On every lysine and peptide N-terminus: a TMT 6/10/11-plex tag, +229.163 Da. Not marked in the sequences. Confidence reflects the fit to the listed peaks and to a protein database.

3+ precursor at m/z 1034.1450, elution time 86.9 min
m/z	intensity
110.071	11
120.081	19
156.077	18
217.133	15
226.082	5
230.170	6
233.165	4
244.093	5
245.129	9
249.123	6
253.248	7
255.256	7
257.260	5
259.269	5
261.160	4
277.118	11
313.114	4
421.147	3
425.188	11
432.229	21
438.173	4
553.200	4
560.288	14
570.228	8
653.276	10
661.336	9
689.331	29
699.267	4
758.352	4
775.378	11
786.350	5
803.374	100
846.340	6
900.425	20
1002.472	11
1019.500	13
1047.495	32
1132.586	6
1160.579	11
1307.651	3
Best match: SDQENPFIFESNQFQTLFENENGH
Match confidence: 99%
Theoretical neutral mass: 3099.4049 Da; Error: +2.7 ppm; Cleavages seen: 12 of 23; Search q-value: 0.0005; From protein: Cupin type-1 domain-containing protein (KIW84_056028, A0A9D4X1R0); Species: Pisum sativum; Neutral mass: 3099.413 Da
Explained peaks: {"110.07": "immonium H", "120.08": "immonium F", "156.08": "y1", "217.13": "int PF-CO", "230.17": "intact tag", "233.17": "int FI-CO", "244.09": "int DQ", "245.13": "int PF", "249.12": "int FE-CO", "261.16": "int FI", "277.12": "int FE", "432.23": "b2", "438.17": "y4-H2O", "553.20": "y5-NH3", "560.29": "b3", "570.23": "y5", "661.34": "a4", "689.33": "b4", "699.27": "y6", "775.38": "a5", "786.35": "b5-NH3", "803.37": "b5", "846.34": "y7", "900.43": "b6", "1019.50": "a7", "1047.50": "b7", "1132.59": "a8", "1160.58": "b8", "1307.65": "b9"}

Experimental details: Taxonomy: Lathyrus oleraceus subsp. oleraceus. Recorded for this sample: material: seed protein isolate. Proteins were proteolysed with trypsin. Acquired on Q Exactive.